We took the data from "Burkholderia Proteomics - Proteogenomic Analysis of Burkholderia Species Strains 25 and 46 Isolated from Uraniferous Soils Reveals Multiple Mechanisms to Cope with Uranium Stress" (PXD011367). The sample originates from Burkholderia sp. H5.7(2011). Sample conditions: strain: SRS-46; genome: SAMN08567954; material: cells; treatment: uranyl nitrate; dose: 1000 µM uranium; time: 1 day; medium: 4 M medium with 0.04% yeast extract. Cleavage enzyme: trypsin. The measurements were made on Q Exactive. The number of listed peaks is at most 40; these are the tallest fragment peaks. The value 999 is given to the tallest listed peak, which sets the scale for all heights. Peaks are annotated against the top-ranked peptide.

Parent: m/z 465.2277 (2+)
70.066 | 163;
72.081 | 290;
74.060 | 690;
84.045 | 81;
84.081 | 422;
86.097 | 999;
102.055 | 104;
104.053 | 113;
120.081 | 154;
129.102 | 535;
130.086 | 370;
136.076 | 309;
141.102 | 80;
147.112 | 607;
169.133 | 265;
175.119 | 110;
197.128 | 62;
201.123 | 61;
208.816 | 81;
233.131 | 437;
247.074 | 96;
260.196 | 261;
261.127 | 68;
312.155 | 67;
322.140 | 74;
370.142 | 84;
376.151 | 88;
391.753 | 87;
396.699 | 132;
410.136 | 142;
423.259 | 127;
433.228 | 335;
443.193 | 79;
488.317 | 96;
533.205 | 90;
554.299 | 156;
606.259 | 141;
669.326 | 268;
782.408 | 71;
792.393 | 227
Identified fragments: y1 147.112; y2 260.196; y3 423.259; y4 554.299; y5 669.326; y6 782.408; b2 261.127; b3 376.151; y1-H2O 129.102; y1-NH3 130.086; b2-CH4SO 197.128; b3-CH4SO 312.155; b4-CH4SO 443.193; b5-CH4SO 606.259; a2 233.131; p-CH4SO^2 433.228; internal-DM 247.074; internal-DMY 410.136; immonium K-NH3 84.081; immonium L/I 86.097; immonium M 104.053; immonium Y 136.076
Proposed peptide: M(ox)LDMYLK
Probability correct: 99%
Formula: C41H68N8O12S2
Calculated monoisotopic mass: 928.4398 Da
Precursor mass error: +1.1 ppm
Explained intensity: 67%
Bond coverage: 6 of 6
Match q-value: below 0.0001
Source protein: Type VI secretion system tube protein Hcp (hcp, A0A106IEA9)
Observed mass: 928.441 Da
Order not fixed by the main ion series: none